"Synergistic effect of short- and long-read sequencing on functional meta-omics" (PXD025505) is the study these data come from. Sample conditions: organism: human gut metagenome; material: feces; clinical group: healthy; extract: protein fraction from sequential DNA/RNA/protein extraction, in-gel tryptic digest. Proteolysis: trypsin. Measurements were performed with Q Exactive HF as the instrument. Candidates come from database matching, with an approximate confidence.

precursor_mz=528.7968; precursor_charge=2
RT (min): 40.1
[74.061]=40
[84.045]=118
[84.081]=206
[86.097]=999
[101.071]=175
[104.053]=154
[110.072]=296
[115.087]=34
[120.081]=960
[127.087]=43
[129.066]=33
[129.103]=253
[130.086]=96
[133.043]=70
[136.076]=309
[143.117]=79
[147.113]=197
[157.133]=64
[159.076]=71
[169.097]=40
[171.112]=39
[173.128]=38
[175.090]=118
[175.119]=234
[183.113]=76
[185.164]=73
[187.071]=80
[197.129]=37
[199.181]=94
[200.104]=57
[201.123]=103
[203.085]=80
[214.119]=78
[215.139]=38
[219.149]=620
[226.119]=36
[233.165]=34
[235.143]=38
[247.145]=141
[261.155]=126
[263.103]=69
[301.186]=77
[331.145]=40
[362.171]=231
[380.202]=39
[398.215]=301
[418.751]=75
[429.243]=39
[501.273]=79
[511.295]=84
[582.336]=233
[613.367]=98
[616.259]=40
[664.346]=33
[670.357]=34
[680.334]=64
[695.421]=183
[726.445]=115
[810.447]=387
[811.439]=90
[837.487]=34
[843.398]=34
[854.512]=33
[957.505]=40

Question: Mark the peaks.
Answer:
86.097  imm L/I
129.103  y1-H2O
84.081  imm K-NH3
147.113  y1
101.071  imm Q
104.053  imm M
84.045  imm Q-NH3
175.090  a2
726.445  y7
613.367  y6
130.086  y1-NH3
203.085  b2
301.186  y3
331.145  b3
429.243  y4
837.487  y8-NH3
854.512  y8

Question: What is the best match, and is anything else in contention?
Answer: MAQLAIQGPK
Confidence in the match: very strong

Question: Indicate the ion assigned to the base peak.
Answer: m/z 86.097 represents imm L/I, namely the immonium ion of leucine or isoleucine.

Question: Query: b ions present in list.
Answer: b2 and b3.

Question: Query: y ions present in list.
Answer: y1, y3, y4, y6, y7 and y8.